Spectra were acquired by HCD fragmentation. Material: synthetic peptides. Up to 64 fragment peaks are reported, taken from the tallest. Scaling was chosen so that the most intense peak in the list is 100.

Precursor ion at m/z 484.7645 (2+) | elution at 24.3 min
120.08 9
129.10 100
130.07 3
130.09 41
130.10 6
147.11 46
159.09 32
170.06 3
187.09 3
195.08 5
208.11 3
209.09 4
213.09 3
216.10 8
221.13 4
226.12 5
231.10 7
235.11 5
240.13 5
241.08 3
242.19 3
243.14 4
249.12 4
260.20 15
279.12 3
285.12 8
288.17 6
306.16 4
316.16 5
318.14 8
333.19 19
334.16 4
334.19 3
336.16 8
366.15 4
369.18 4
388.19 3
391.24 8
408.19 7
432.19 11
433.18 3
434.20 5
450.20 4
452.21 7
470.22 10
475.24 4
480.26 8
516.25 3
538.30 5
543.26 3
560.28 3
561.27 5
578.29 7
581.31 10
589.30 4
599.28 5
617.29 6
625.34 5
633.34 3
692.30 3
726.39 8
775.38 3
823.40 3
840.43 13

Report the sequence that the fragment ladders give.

The precursor at m/z 484.7645, charge 2+, has a neutral mass of 967.514 Da.

y ladder from the C-terminus, baseline water + proton = 19.018:
y1 147.11: +128.09 = K
y2 260.20: +113.09 = L/I
y3 391.24: +131.04 = M
y4 538.30: +147.06 = F
y5 625.34: +87.04 = S
y6 726.39: +101.05 = T
y7 840.43: +114.04 = N
From the last y ion to the whole peptide (MH+): 128.09 = K

Take a proton (1.007) as the start and read the b series from the N-terminus:
b2 243.14: +242.13 = possibly E + L/I, or K + N (order not shown)
b? 578.29: +335.15 = an unassigned stretch
Remaining mass between the last b ion and MH+ - H2O: 372.22 = an unassigned stretch

KNTSFMLK, calculated mass 967.516 Da, is the peptide that was matched. Caveat: nothing in these steps tells L from I.

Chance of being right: 0.99
Matched peaks: Imm-F 120.08, y1-H2O 129.10, y1-NH3 130.09, y1-H2O isotope 130.10, y1 147.11, b2-NH3 226.12, y2-H2O 242.19, b2 243.14, y2 260.20, TSF-H2O internal 318.14, TSF internal 336.16, SFM internal 366.15, y3 391.24, NTSF internal 450.20, y4 538.30, b5-H2O 560.28, b5-NH3 561.27, b5 578.29, y5 625.34, b6-NH3 692.30, y6 726.39, y7-NH3 823.40, y7 840.43